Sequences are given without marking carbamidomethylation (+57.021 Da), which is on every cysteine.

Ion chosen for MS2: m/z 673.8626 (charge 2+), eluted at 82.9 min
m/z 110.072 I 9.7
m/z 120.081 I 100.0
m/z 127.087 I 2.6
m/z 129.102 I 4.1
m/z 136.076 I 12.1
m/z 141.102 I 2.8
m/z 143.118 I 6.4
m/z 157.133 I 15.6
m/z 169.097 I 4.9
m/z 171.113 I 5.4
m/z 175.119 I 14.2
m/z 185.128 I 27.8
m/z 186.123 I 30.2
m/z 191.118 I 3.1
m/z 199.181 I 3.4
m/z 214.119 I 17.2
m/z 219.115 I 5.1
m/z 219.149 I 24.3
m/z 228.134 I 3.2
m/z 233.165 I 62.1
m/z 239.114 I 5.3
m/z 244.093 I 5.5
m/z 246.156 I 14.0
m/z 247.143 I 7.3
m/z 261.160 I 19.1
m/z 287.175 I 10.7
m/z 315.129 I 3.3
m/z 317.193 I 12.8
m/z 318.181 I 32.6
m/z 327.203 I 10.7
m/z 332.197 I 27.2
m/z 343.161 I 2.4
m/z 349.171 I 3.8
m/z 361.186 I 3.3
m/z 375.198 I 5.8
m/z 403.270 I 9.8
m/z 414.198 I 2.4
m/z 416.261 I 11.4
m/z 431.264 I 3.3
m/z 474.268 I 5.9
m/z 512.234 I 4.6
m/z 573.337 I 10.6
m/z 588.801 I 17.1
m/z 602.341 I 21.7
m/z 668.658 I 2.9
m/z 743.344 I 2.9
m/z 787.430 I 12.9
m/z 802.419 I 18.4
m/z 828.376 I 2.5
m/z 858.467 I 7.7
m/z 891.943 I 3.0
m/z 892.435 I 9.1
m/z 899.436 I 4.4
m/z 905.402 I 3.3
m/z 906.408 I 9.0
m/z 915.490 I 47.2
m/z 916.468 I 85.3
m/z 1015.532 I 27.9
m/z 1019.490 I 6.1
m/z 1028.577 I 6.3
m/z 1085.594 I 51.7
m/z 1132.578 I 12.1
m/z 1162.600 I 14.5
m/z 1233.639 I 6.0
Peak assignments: 175.119 (y1 +R); 246.156 (y2 +A); 317.193 (y3 +A); 416.261 (y4 +V); 602.341 (y5 +W); 802.419 (y7 +EA); 916.468 (y8 +N); 1015.532 (y9 +V); 1162.600 (y10 +F); 1233.639 (y11 +A); 185.128 (b2 +LA); 332.197 (b3 +F); 431.264 (b4 +V); 899.436 (y8-17); 157.133 (a2); 403.270 (a4); 143.118 (VA-28 internal); 171.113 (VA internal); 186.123 (VN-28 internal); 214.119 (VN internal); 219.149 (FV-28 internal); 244.093 (NE internal); 247.143 (FV internal); 315.129 (NEA internal); 343.161 (VNE internal); 361.186 (FVN internal); 414.198 (VNEA internal); 120.081 (imm F)
Best hit: LAFVNEAWVAAR (high)
PTMs: none
Theoretical neutral mass: 1345.7143 Da
Mass error: -2.7 ppm
Share of listed intensity explained: 56%
Order taken from the database: E6-A7
Likely interfering peptide: FIGLGADVVVEAR (2+, m/z 673.38): 261.160 (b2); 318.181 (b3); 375.198 (y3); 474.268 (y4); 573.337 (y5); 787.430 (y7); 858.467 (y8); 915.490 (y9); 1028.577 (y10); 1085.594 (y11)

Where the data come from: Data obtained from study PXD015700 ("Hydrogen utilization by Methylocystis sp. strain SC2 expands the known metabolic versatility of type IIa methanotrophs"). The sample was sourced from Methylocystis hydrogenophila. Conditions of this sample: strain: SC2; material: cells. Protein cleavage by trypsin. MS/MS acquired on Q Exactive.